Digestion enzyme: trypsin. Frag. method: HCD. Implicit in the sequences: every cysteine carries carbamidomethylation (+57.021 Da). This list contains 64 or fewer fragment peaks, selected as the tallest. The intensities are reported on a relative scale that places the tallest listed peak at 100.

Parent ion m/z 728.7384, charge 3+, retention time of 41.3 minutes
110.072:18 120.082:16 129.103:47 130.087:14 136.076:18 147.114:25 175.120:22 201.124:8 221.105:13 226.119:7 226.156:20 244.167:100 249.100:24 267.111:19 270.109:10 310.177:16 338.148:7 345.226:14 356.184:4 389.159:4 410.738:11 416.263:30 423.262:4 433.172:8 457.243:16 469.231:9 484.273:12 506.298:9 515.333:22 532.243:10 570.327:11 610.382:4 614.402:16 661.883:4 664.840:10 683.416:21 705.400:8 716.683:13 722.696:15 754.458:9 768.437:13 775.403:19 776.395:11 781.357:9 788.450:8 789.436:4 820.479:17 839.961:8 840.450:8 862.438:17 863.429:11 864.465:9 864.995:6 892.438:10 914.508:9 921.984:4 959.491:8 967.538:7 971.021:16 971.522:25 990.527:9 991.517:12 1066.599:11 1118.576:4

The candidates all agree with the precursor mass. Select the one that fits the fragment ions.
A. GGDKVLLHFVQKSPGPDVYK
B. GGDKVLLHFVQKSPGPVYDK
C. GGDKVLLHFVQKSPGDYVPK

C

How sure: 99%
Explained peaks: 147.114 (y1); 244.167 (y2); 506.298 (y4); 775.403 (y7); 862.438 (y8); 990.527 (y9); 1118.576 (y10); 457.243 (b5); 570.327 (b6); 683.416 (b7); 820.479 (b8); 410.738 (b8^2+); 967.538 (b9); 484.273 (b9^2+); 1066.599 (b10); 661.883 (b12^2+); 705.400 (b13^2+); 839.961 (b16^2+); 971.021 (b18^2+); 129.103 (y1-H2O); 130.087 (y1-NH3); 226.156 (y2-H2O); 270.109 (int(PGD)); 433.172 (int(PGDY)); 532.243 (int(PGDYV)); 110.072 (immonium H); 120.082 (immonium F); 136.076 (immonium Y); 971.522 (b18^2+ M+1)